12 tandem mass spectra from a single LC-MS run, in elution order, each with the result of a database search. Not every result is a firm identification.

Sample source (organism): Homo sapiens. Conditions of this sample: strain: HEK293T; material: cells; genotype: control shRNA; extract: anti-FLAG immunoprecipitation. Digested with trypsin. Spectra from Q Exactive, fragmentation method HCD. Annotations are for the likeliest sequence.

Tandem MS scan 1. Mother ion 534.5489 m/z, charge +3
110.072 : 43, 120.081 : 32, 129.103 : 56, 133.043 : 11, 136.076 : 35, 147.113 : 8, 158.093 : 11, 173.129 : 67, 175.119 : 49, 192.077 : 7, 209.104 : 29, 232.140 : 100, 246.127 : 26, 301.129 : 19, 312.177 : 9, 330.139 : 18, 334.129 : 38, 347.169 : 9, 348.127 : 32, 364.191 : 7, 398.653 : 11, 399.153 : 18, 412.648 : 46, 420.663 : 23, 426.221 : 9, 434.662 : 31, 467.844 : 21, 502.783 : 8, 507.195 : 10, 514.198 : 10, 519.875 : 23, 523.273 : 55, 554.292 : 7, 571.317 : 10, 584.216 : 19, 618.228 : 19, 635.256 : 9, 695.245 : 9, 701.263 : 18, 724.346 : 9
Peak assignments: y1 +R at 175.119, y2 +G at 232.140, y3 +D at 347.169, y4 +C[Carbamidomethyl] at 507.195, y5 +Q at 635.256, y11++ at 701.263, y11+++ at 467.844, b3 +TVY at 364.191, b7++ at 434.662, y1-NH3 at 158.093, y3-NH3 at 330.139, y5-NH3 at 618.228, a2 at 173.129, internal-HA at 209.104, internal-YH at 301.129, H immonium at 110.072, C(cam) immonium at 133.043, Y immonium at 136.076
Leading candidate: TVYHAEEVQC[Carbamidomethyl]DGR + a calcium ion in place of two protons (+37.947 Da) (site open)
P(correct): 90%
Other contenders: none

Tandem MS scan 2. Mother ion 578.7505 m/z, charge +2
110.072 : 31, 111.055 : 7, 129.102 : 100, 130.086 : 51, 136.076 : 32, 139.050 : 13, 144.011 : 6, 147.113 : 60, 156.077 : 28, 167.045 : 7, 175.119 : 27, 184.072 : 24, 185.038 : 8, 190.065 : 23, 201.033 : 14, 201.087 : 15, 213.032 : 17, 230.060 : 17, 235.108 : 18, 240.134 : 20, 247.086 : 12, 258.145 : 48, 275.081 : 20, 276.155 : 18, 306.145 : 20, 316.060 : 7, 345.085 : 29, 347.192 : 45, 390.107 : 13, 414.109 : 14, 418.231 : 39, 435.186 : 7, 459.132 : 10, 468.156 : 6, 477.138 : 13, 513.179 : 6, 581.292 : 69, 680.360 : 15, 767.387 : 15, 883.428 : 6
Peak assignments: y1 +K at 147.113, y2 +E at 276.155, y3 +A at 347.192, y4 +A at 418.231, y5 +Y at 581.292, y6 +V at 680.360, y7 +S at 767.387, b2 +[Carbamidomethyl]-C[Carbamidomethyl]G at 275.081, b3 +D at 390.107, b4 +S at 477.138, y1-H2O at 129.102, y1-NH3 at 130.086, y2-H2O at 258.145, b4-H2O at 459.132, a1 at 190.065, a2 at 247.086, internal-AE at 201.087, internal-YA at 235.108, internal-YAA at 306.145, internal-YAAE at 435.186, Y immonium at 136.076
Leading candidate: [Carbamidomethyl]-C[Carbamidomethyl]GDSVYAAEK
P(correct): 75%
Other contenders: something unlisted [25%]

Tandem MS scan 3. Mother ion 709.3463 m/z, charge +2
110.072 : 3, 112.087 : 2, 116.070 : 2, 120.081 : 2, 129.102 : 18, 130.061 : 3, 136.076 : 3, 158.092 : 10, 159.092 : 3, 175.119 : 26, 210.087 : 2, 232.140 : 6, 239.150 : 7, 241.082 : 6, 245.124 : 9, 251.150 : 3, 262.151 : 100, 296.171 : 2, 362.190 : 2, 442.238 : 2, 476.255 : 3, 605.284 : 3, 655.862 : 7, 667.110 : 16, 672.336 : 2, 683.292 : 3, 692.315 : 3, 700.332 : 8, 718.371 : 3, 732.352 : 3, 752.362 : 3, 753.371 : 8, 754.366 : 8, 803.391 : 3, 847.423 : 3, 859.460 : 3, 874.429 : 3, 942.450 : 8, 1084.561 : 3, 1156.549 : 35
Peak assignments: y1 +R at 175.119, y2 +S at 262.151, y4 +VD at 476.255, y5 +E at 605.284, y6 +I at 718.371, y7 +E at 847.423, b3 +[Carbamidomethyl]-VRE at 442.238, b5 +EE at 700.332, b7 +IE at 942.450, b9 +VD at 1156.549, y1-NH3 at 158.092, y2-NH3 at 245.124, b2-NH3 at 296.171, b5-NH3 at 683.292, a1 at 129.102, R-NH3 immonium at 112.087
Leading candidate: [Carbamidomethyl]-VREEEIEVDSR
P(correct): 70%
Other contenders: something unlisted [30%]

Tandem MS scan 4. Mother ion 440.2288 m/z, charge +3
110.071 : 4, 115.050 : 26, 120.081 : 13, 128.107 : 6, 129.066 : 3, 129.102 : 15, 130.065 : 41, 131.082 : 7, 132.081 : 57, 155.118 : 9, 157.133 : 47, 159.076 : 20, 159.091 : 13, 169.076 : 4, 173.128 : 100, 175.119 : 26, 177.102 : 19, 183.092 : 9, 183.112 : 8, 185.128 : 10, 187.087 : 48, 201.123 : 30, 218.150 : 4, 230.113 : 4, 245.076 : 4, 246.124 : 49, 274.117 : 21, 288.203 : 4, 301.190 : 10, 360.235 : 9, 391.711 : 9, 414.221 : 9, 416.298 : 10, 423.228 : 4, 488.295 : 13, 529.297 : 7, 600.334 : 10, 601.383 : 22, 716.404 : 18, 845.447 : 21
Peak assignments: y1 +R at 175.119, y2 +K[Carbamidomethyl] at 360.235, y3 +Q at 488.295, y4 +L at 601.383, y4++ at 301.190, y5 +D at 716.404, y6 +E at 845.447, y6++ at 423.228, b2 +SW at 274.117, y6-H2O++ at 414.221, a2 at 246.124, W immonium at 159.091
Leading candidate: SWTVEDLQK[Carbamidomethyl]R
P(correct): 90%
Other contenders: none
Mods: carbamidomethylation on K9 | Calculated monoisotopic mass: 1317.6677 Da | Explained intensity: 29%

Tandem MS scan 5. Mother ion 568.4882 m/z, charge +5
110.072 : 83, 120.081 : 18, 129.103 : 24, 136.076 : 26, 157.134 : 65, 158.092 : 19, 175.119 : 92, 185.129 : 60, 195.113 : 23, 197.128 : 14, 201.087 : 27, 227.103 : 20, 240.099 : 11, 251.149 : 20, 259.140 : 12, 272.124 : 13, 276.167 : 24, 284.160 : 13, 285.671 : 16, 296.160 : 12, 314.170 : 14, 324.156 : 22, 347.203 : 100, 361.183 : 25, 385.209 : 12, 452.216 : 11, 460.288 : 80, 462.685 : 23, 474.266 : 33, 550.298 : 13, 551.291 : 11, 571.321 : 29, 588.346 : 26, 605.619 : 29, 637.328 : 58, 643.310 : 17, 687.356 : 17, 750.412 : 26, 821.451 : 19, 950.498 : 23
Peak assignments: y1 +R at 175.119, y2 +T at 276.167, y3 +A at 347.203, y4 +L at 460.288, y5 +Q at 588.346, b8++ at 462.685, b15+++ at 605.619, b16+++ +L at 643.310, y1-NH3 at 158.092, y2-NH3 at 259.140, y5-NH3 at 571.321, y5-H2O++ at 285.671, internal-LA-CO at 157.134, internal-LA at 185.129, internal-PP at 195.113, internal-PE at 227.103, internal-LH at 251.149, internal-PPE at 324.156, internal-PPEQ at 452.216, H immonium at 110.072, Y immonium at 136.076
Leading candidate: [Carbamyl]-GC[Carbamidomethyl]GPEKDHVYLQLHHLPPEQLATR
P(correct): 35%
Other contenders: something unlisted [65%]

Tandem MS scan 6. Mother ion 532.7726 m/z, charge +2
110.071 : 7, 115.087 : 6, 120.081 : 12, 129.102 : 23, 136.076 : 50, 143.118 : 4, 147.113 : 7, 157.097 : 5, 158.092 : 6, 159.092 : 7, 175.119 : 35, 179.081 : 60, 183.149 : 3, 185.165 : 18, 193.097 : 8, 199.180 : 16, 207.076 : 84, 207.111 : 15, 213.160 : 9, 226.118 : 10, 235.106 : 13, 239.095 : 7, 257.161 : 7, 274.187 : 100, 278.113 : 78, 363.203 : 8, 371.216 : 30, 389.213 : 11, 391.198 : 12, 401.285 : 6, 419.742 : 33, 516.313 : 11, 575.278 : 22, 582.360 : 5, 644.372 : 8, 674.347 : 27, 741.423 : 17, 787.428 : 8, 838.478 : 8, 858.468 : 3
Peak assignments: y1 +R at 175.119, y4 +VD[Carbamidomethyl]E at 575.278, y5 +V at 674.347, y6 +I at 787.428, b2 +NY at 278.113, b3 +I at 391.198, y1-NH3 at 158.092, a3 at 363.203, Y immonium at 136.076
Leading candidate: NYIVVD[Carbamidomethyl]ER
P(correct): 35%
Other contenders: NYIVVDE[Carbamidomethyl]R [35%]; something unlisted [30%]
The site of the modification is ambiguous.

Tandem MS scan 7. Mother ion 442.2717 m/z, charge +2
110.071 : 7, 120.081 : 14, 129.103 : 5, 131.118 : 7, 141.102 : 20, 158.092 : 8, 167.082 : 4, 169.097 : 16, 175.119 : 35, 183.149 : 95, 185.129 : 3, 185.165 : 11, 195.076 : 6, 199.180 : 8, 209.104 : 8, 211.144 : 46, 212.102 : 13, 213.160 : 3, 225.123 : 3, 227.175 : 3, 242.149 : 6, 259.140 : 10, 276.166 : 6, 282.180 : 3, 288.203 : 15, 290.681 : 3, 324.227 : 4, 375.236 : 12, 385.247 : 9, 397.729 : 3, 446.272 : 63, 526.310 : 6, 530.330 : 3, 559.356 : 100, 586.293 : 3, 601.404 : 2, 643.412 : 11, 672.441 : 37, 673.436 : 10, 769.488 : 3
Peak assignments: y1 +R at 175.119, y2 +T at 276.166, y3 +V at 375.236, y4 +A at 446.272, y5 +I at 559.356, y6 +I at 672.441, y7 +P at 769.488, y7++ at 385.247, b2 +[Carbamyl]-AP at 212.102, y1-NH3 at 158.092, y2-NH3 at 259.140, internal-PI-CO at 183.149, internal-IA at 185.129, internal-II-CO at 199.180, internal-PI at 211.144, internal-II at 227.175, internal-PII at 324.227
Leading candidate: [Carbamyl]-APIIAVTR
P(correct): 85%
Other contenders: something unlisted [15%]
Mods: carbamylation on the N-terminus | Calculated monoisotopic mass: 882.5287 Da | Explained intensity: 73%

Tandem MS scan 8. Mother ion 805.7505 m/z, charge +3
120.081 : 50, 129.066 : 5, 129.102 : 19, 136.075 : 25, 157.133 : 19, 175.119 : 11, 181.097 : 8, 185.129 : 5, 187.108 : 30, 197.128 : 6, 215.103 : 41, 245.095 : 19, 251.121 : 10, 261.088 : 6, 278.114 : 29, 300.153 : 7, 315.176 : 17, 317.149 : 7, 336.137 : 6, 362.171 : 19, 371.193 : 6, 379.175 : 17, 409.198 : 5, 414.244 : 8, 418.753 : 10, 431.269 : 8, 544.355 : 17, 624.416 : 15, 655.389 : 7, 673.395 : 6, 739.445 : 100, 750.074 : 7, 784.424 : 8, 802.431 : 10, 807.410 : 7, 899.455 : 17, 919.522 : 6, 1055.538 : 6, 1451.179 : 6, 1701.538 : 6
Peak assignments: y3 +RQK at 431.269, y4 +I at 544.355, y5 +E at 673.395, y6 +E at 802.431, b5 at 624.416, b6 +D at 739.445, b7++ +P at 418.753, b13++ at 807.410, y1-H2O at 129.102, y3-NH3 at 414.244, y5-H2O at 655.389, y6-H2O at 784.424, internal-ALD at 300.153, internal-QEI at 371.193
Leading candidate: [Carbamidomethyl]-RLLALDPMM[Oxidation]EQEIEEIRQK
P(correct): 20%
Other contenders: [Carbamidomethyl]-RLLALDPM[Oxidation]MEQEIEEIRQK [15%]; something unlisted [65%]
The site of the modification is ambiguous.

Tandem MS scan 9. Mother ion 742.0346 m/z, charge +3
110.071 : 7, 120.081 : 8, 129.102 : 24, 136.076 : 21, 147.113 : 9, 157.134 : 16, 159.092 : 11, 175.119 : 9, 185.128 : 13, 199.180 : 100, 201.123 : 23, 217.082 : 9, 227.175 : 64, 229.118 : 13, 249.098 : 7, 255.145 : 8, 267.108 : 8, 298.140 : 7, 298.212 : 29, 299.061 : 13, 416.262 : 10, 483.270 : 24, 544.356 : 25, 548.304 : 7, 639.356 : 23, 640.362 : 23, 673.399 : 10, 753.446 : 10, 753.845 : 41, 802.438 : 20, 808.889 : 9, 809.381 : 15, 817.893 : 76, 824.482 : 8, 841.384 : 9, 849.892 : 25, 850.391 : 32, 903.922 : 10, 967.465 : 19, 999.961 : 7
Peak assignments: y1 +K at 147.113, y4 +IRQ at 544.356, y5 +E at 673.399, y6 +E at 802.438, y13++ at 849.892, b2 +LL at 227.175, b3 +A at 298.212, y1-H2O at 129.102, y13-CH4SO++ at 817.893, y13-NH3++ at 841.384, a2 at 199.180, y13++ isotope at 850.391
Leading candidate: LLALDPMM[Oxidation]EQEIEEIRQK with a sodium ion in place of a proton (+21.982 Da) (unlocalised)
P(correct): 25%
Other contenders: LLALDPM[Oxidation]MEQEIEEIRQK and a sodium ion in place of a proton (+21.982 Da), position not fixed by the fragments [15%]; something unlisted [60%]
The site of the modification is ambiguous.

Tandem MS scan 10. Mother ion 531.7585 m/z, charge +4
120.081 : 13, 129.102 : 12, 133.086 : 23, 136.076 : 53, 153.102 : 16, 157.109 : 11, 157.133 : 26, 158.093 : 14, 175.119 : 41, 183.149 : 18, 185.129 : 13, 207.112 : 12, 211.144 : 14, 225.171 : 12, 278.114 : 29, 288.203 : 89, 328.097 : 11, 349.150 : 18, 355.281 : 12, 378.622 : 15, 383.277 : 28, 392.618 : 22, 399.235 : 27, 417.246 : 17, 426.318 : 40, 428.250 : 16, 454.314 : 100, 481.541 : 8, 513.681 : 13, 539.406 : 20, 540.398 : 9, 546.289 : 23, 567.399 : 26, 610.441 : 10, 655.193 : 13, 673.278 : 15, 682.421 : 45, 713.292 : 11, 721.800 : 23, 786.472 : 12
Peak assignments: y1 +R at 175.119, y2 +I at 288.203, y3 +E at 417.246, y4 +E at 546.289, y10++ at 673.278, y11++ +P at 721.800, b3 +RLL at 383.277, b4 +A at 454.314, b5 +L at 567.399, b6 +D at 682.421, y1-H2O at 157.109, y1-NH3 at 158.093, y3-H2O at 399.235, y11-NH3++ at 713.292, a3 at 355.281, a4 at 426.318, a5 at 539.406, internal-LA-CO at 157.133, internal-LA at 185.129, internal-PMME[Cation:Ca]Q at 655.193
Leading candidate: RLLALDPMMEQEIEEIR, carrying a calcium ion in place of two protons (+37.947 Da) at an undetermined site
P(correct): 90%
Other contenders: none

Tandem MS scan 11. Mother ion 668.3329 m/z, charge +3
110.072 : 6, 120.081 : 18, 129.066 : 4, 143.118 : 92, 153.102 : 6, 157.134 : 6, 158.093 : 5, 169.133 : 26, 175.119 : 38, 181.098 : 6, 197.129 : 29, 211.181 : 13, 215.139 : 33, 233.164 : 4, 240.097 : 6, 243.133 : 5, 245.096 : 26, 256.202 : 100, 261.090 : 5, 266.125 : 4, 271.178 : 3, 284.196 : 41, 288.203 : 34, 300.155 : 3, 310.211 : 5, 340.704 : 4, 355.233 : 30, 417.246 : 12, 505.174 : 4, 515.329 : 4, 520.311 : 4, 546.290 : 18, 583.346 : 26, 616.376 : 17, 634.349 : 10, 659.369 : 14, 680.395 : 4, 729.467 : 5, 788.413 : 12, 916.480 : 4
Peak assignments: y1 +R at 175.119, y2 +I at 288.203, y3 +E at 417.246, y4 +E at 546.290, y5 +I at 659.369, y6 +E at 788.413, y7 +Q at 916.480, b2 +[Carbamidomethyl]-LL at 284.196, b3 +A at 355.233, b5 +LD at 583.346, b6 +P at 680.395, y1-NH3 at 158.093, y2-NH3 at 271.178, a1 at 143.118, a2 at 256.202, internal-EI-CO at 215.139, internal-EI at 243.133, internal-ALD at 300.155
Leading candidate: [Carbamidomethyl]-LLALDPMM[Oxidation]EQEIEEIR
P(correct): 50%
Other contenders: [Carbamidomethyl]-LLALDPM[Oxidation]MEQEIEEIR [20%]; something unlisted [30%]
The site of the modification is ambiguous.

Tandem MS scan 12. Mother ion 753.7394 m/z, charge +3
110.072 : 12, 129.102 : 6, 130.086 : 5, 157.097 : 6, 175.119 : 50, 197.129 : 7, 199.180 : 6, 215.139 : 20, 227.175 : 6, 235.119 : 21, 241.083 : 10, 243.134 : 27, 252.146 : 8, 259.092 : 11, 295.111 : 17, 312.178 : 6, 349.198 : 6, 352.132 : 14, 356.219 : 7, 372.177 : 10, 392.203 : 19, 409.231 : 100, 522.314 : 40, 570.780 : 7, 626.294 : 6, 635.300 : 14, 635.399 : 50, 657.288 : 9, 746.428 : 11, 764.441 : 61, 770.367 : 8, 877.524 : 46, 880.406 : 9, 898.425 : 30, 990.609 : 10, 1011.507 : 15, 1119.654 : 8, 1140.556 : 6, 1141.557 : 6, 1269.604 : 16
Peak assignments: y1 +R at 175.119, y2 +H at 312.178, y3 +P at 409.231, y4 +L at 522.314, y5 +L at 635.399, y6 +E at 764.441, y7 +L at 877.524, y3-NH3 at 392.203, y6-H2O at 746.428, internal-LL-CO at 199.180, internal-IE-CO at 215.139, internal-LL at 227.175, internal-PH at 235.119, internal-IE at 243.134, internal-LEL at 356.219, H immonium at 110.072
Leading candidate: VVIESDLYTHQPLELLPHR
P(correct): 90%
Other contenders: none
Mods: none | Calculated monoisotopic mass: 2258.2059 Da | Explained intensity: 66%